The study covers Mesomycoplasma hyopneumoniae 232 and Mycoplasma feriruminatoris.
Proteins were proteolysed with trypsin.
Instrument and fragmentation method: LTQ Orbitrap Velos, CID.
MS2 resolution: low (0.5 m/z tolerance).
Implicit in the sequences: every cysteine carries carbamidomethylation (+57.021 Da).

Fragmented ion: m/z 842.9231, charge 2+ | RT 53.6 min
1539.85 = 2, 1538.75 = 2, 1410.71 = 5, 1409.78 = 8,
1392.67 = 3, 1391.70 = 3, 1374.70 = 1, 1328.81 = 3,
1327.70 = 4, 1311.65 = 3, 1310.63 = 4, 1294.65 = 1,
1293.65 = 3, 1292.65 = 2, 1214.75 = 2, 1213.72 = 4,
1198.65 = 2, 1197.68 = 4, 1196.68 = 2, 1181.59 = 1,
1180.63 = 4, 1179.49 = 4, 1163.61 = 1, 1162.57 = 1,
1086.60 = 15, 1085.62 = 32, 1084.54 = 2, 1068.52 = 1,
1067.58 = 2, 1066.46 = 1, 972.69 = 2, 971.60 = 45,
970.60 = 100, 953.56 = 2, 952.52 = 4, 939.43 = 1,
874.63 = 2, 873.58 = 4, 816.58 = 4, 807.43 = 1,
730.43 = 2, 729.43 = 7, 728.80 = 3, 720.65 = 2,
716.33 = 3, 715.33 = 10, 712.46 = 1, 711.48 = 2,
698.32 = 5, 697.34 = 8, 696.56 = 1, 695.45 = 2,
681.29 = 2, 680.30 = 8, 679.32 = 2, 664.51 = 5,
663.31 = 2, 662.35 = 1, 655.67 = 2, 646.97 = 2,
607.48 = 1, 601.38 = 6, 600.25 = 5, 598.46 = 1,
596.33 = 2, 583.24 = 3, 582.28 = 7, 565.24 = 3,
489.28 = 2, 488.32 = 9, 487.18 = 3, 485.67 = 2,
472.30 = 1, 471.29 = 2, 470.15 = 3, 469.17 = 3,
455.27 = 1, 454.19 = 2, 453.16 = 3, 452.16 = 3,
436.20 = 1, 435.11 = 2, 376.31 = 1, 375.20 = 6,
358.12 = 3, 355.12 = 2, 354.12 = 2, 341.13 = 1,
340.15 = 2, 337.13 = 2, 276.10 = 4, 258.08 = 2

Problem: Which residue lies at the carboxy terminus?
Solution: K (lysine).

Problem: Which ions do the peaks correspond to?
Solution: 276.10 [y2+ +EK] | 375.20 [y3+ +V] | 488.32 [y4+ +L] | 601.38 [y5+ +I] | 729.43 [y6+ +Q] | 816.58 [y7+ +S] | 873.58 [y8+ +G] | 970.60 [y9+ +P] | 1085.62 [y10+ +D] | 1213.72 [y11+ +Q] | 1327.70 [y12+ +N] | 664.51 [y12++] | 358.12 [b3+ +EVE] | 600.25 [b5+ +NQ] | 715.33 [b6+ +D] | 1197.68 [b11+] | 1310.63 [b12+ +L] | 1409.78 [b13+ +V] | 258.08 [y2-H2O+] | 711.48 [y6-H2O+] | 952.52 [y9-H2O+] | 582.28 [b5-H2O+] | 697.34 [b6-H2O+] | 1179.49 [b11-H2O+] | 1180.63 [b11-NH3+] | 1293.65 [b12-NH3+] | 1391.70 [b13-H2O+] | 1392.67 [b13-NH3+] | 376.31 [y3+ M+1] | 489.28 [y4+ M+1] | 716.33 [b6+ M+1] | 730.43 [y6+ M+1] | 874.63 [y8+ M+1] | 971.60 [y9+ M+1] | 1086.60 [y10+ M+1] | 1181.59 [b11-NH3+ M+1] | 1198.65 [b11+ M+1] | 1214.75 [y11+ M+1] | 1294.65 [b12-NH3+ M+1] | 1311.65 [b12+ M+1] | 1328.81 [y12+ M+1] | 1410.71 [b13+ M+1]

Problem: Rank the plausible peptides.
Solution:
#1 EVENQDPGSQILVEK: 0.99

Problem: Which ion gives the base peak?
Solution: It is y9+ at m/z 970.60: the last 9 residues (PGSQILVEK), charge 1+.

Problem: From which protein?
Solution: DUF1410 domain-containing protein (mhp447, Q600K8, Mesomycoplasma hyopneumoniae), residues 2826 to 2840.